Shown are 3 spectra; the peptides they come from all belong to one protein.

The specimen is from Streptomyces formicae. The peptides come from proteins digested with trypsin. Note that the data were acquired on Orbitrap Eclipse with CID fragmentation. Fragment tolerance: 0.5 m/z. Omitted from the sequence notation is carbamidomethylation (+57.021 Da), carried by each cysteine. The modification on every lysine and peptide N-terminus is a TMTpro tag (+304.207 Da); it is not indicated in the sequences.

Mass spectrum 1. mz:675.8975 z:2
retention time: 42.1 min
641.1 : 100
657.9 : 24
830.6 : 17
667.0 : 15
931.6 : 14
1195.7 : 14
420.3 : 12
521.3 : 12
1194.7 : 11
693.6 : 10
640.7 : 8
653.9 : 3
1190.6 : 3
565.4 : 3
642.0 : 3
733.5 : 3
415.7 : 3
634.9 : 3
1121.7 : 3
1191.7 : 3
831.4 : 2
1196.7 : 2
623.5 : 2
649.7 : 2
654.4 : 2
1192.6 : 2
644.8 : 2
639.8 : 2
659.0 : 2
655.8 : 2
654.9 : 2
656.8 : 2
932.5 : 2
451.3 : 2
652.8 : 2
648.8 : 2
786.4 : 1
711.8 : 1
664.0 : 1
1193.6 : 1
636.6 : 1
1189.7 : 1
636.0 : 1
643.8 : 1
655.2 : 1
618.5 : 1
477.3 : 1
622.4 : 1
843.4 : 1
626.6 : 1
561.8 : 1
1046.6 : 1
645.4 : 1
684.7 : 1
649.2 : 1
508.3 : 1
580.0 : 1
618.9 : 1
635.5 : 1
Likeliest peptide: DTPPAGGK [0.99]
Peak labels: 415.7 y6 2+; 420.3 b1; 521.3 b2; 565.4 y3; 667.0 prec-H2O 2+; 733.5 y5; 830.6 y6; 831.4 y6 isotope; 931.6 y7; 932.5 y7 isotope

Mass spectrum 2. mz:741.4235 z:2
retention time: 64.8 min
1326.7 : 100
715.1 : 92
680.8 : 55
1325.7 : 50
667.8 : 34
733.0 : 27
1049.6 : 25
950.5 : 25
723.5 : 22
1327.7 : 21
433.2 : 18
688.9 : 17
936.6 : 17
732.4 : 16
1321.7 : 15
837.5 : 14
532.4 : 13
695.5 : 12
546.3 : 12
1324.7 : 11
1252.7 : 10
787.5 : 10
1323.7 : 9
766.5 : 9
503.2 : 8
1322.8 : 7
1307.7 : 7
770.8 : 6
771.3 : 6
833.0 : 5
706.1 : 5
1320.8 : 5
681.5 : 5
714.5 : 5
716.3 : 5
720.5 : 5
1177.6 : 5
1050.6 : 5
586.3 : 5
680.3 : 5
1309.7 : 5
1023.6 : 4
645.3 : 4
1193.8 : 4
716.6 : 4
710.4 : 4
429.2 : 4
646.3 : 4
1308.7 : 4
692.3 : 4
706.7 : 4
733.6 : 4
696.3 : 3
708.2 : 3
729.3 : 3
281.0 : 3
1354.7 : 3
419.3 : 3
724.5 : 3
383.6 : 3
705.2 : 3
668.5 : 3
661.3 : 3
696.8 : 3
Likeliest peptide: QVYAAVSGLNR [0.99]
Peak labels: 433.2 b1; 532.4 b2; 546.3 y5; 645.3 y6; 695.5 b3; 696.3 b3 isotope; 716.6 y7; 732.4 prec-H2O 2+; 766.5 b4; 787.5 y8; 837.5 b5; 936.6 b6; 950.5 y9; 1023.6 b7; 1049.6 y10; 1050.6 y10 isotope; 1193.8 b9; 1307.7 b10; 1308.7 b10 isotope

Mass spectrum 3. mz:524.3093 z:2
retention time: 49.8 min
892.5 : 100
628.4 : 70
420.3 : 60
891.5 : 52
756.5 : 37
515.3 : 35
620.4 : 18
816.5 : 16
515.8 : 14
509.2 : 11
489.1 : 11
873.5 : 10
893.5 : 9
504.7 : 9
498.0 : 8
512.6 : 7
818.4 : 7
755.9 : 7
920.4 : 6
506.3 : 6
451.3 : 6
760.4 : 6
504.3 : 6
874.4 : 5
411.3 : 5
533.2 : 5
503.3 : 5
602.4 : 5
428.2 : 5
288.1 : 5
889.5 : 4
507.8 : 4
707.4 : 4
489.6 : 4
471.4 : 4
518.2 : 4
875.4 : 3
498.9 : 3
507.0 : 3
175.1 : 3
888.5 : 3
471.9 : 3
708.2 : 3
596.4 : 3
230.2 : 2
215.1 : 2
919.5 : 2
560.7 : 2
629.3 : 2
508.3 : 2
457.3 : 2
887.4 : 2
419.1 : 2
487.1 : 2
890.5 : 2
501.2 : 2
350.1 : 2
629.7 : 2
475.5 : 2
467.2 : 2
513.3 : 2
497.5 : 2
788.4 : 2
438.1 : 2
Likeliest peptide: DLSPVGR [0.95]
Peak labels: 175.1 y1; 411.3 y4-NH3; 420.3 b1; 428.2 y4; 602.4 b3-H2O; 620.4 b3; 628.4 y6; 629.3 y6 isotope; 816.5 b5; 873.5 b6; 874.4 b6 isotope

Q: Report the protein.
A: Ig-like domain repeat protein (KY5_3740, A0A291QB17).

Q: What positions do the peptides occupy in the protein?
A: QVYAAVSGLNR (94-104), DLSPVGR (250-256), DTPPAGGK (416-423).

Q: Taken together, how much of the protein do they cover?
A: Together they cover 26 out of 662 residues (4%).